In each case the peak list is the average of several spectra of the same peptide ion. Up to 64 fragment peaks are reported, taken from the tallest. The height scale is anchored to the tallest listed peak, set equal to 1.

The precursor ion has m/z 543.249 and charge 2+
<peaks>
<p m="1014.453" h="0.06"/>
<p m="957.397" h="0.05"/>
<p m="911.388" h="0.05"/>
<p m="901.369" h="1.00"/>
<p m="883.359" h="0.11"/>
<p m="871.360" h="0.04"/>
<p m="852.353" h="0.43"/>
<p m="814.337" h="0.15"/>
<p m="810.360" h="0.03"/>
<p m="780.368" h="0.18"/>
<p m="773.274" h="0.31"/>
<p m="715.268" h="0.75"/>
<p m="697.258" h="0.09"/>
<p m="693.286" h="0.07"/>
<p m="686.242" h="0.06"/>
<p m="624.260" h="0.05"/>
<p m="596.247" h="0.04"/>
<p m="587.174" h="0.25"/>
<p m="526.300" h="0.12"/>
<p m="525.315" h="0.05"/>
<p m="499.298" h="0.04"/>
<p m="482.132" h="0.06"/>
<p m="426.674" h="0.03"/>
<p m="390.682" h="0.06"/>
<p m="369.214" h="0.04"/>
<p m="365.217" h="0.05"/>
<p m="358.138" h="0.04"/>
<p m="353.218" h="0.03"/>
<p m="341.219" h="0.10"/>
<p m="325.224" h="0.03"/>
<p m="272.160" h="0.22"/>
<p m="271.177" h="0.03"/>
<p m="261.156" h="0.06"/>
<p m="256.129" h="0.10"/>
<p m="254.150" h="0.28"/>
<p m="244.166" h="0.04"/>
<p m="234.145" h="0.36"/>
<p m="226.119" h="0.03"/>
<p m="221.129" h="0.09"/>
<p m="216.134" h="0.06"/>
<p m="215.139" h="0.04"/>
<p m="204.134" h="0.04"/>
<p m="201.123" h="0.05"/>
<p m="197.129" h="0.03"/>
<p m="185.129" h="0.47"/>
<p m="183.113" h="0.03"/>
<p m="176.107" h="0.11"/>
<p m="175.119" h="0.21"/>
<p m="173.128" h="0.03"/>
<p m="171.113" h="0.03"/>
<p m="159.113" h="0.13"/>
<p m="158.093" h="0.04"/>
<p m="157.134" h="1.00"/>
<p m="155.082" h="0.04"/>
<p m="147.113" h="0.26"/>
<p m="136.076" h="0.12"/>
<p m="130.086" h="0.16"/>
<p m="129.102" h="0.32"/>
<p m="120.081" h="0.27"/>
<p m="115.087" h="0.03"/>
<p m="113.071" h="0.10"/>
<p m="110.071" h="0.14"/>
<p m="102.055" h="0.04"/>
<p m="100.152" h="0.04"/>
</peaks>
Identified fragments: 147.113 [y1] | 234.145 [y2] | 715.268 [y6] | 358.138 [y6(2+)] | 814.337 [y7] | 901.369 [y8] | 1014.453 [y9] | 185.129 [b2] | 272.160 [b3] | 852.353 [b8] | 129.102 [y1-H2O] | 130.086 [y1-NH3] | 216.134 [y2-H2O] | 697.258 [y6-H2O] | 883.359 [y8-H2O] | 254.150 [b3-H2O] | 353.218 [b4-H2O] | 157.134 [a2] | 244.166 [a3] | 173.128 [LS-CO internal] | 183.113 [LS-H2O internal] | 197.129 [VP internal] | 201.123 [LS internal] | 482.132 [PC[+57.0215]SD[+21.9819] internal]
Interpretation: ALSVPC[+57.0215]SDSK + a sodium ion in place of a proton (+21.982 Da) (site open) (near certain)
Source protein: Chaperonin GroEL (groEL, P0A6F5)

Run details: Sample species: Escherichia coli. Fragmentation was carried out by HCD.